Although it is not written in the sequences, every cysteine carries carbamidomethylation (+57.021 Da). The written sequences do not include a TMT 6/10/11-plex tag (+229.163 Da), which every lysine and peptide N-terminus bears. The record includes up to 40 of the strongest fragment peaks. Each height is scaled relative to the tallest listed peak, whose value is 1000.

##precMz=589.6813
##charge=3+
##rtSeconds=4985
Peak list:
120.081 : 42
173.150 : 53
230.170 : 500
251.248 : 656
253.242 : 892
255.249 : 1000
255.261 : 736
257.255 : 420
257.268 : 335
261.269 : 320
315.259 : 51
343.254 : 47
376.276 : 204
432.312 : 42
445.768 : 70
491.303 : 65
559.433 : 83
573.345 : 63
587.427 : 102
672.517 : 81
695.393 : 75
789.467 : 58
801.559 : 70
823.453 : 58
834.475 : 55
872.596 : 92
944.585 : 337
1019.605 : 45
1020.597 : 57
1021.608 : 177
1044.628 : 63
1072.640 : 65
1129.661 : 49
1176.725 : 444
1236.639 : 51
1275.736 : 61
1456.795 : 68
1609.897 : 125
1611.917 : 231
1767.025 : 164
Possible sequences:
- KLEDQGFDK: 99%
PTMs: only the fixed ones; Elemental formula: C71[13C]12H134N15[15N]3O23; Monoisotopic mass: 1766.0183 Da; Explained intensity: 23%; From protein: Barrier-to-autointegration factor-like protein (A0A3Q2CDU2); Residues: 34-42; Taxon: Cyprinodon variegatus
Fragment assignments: 230.170 [whole tag], 944.585 [b4], 376.276 [y1], 1767.025 [prec], 587.427 [b1], 559.433 [a1], 672.517 [a2], 695.393 [y4], 801.559 [a3], 1072.640 [b5], 491.303 [y2], 823.453 [y5], 1129.661 [b6], 120.081 [immonium F]

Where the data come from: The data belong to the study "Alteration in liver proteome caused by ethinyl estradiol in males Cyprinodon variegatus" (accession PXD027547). The specimen is from Cyprinodon variegatus. Enzyme used for proteolysis: trypsin. Tandem mass spectra were obtained on LTQ Orbitrap Elite.